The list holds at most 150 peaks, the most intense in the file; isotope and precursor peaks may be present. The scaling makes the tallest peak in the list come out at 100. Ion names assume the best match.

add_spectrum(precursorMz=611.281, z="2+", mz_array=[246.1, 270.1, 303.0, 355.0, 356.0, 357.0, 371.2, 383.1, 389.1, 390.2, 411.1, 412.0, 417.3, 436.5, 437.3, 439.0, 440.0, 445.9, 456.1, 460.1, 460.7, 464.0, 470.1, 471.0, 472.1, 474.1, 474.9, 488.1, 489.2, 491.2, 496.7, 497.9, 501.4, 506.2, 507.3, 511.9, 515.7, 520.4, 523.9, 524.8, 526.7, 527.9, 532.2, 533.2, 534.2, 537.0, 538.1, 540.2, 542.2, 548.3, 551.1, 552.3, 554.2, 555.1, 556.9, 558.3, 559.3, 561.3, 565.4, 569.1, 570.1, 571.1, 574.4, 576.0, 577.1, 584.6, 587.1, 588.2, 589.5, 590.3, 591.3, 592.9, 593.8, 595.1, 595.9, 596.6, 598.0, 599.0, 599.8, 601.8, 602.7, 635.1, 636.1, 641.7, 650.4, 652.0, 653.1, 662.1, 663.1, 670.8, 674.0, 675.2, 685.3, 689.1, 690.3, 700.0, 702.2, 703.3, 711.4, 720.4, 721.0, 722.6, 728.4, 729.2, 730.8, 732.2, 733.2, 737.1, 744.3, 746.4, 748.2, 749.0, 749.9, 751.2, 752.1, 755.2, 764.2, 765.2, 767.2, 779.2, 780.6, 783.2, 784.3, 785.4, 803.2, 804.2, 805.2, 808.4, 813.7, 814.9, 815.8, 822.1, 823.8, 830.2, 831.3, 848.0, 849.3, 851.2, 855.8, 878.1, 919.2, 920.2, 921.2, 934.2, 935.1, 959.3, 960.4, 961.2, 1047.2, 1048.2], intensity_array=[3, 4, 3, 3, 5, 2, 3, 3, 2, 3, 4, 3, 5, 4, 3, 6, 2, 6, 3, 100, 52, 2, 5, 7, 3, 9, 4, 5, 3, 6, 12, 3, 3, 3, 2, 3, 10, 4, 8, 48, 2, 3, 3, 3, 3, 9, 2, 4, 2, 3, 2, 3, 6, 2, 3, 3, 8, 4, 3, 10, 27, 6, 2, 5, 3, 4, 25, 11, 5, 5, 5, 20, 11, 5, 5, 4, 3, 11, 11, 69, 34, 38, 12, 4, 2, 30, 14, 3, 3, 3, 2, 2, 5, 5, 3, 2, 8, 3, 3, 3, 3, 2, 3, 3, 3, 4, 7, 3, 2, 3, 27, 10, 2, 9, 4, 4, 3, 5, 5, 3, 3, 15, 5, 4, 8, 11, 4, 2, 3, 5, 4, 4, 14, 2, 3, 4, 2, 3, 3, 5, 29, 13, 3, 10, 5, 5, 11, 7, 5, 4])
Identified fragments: 246.1 [y2 +AR] | 537.0 [y4 +YQ] | 652.0 [y5 +D] | 751.2 [y6 +V] | 919.2 [y8 +PA] | 460.1 [y8(2+)] | 524.8 [y9(2+) +E] | 303.0 [b2 +(+42.01)-ME] | 471.0 [b4 +PA] | 570.1 [b5 +V] | 1047.2 [b9] | 635.1 [y5-NH3] | 804.2 [y7-H2O] | 515.7 [y9-H2O(2+)] | 830.2 [b7-H2O] | 538.1 [y4 13C] | 571.1 [b5 13C] | 636.1 [y5-NH3 13C] | 653.1 [y5 13C] | 752.1 [y6 13C] | 920.2 [y8 13C] | 1048.2 [b9 13C]
ID: (+42.01)-MEPAVDYQAR [0.99]
Modified residues: acetylation on the N-terminus
Formula: C52H80N14O18S
Cleavages seen: 7 of 9
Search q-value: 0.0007
From protein: Uncharacterized protein (KP509_39G040400, A0A8T2PZZ1)
Residues: 1-10
Precursor neutral mass: 1220.547 Da

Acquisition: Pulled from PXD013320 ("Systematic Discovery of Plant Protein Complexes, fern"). This one is from Ceratopteris richardii. Conditions of this sample: run type: fraction series; material: frond extract; extract: native extract, size exclusion chromatography. Digested with trypsin. These spectra were measured on Orbitrap Fusion. Fragment m/z values are accurate only to about 0.5.